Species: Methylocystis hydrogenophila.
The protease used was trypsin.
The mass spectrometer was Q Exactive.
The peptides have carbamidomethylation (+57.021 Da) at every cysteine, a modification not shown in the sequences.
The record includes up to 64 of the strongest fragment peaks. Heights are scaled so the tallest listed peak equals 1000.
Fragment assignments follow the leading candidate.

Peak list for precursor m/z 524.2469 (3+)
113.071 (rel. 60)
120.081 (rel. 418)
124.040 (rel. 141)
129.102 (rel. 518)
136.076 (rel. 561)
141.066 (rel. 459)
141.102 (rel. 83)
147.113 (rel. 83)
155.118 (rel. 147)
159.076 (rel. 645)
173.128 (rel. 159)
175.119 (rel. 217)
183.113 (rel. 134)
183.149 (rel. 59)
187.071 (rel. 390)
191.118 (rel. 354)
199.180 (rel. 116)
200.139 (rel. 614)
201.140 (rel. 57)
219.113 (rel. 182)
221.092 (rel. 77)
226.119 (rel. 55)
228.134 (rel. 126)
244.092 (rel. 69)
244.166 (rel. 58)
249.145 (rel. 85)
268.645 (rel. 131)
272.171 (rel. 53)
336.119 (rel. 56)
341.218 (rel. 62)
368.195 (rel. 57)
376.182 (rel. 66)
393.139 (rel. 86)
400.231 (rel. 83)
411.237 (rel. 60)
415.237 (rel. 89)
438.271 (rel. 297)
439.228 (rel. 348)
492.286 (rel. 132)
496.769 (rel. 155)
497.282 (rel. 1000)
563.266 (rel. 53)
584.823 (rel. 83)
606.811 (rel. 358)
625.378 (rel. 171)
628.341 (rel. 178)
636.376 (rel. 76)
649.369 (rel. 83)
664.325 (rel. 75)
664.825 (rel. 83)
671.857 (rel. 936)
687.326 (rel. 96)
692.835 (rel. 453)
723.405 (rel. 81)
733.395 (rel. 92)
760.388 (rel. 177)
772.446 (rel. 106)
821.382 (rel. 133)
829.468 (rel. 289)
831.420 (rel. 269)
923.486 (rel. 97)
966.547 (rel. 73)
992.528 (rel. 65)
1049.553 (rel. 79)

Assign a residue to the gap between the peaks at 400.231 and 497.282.
The gap is 97.051, which matches proline (P), residue mass 97.053.

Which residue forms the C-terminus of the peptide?
Arginine, written R.

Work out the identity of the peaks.
y1+ +R 175.12, y2+ +P 272.17, y4+ +GA 400.23, y5+ +P 497.28, y5++ 249.15, y6+ +K 625.38, y7+ +F 772.45, y8+ +G 829.47, y8++ 415.24, y9+ +Y 992.53, y9++ 496.77, y10+ +G 1049.55, y11++ +Y 606.81, y12++ +D 664.33, y13++ +G 692.84, b2+ +GE 187.07, b3+ +G 244.09, a2+ 159.08, internal YG 221.09, internal PGA 226.12, internal GDY 336.12, internal GDYG 393.14, immonium F 120.08, immonium Y 136.08, y12++ 13C 664.83

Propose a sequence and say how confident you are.
GEGDYGYGFKPGAPR - 0.99

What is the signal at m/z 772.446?
m/z 772.446 = y7+; the last 7 residues (FKPGAPR), charge 1+.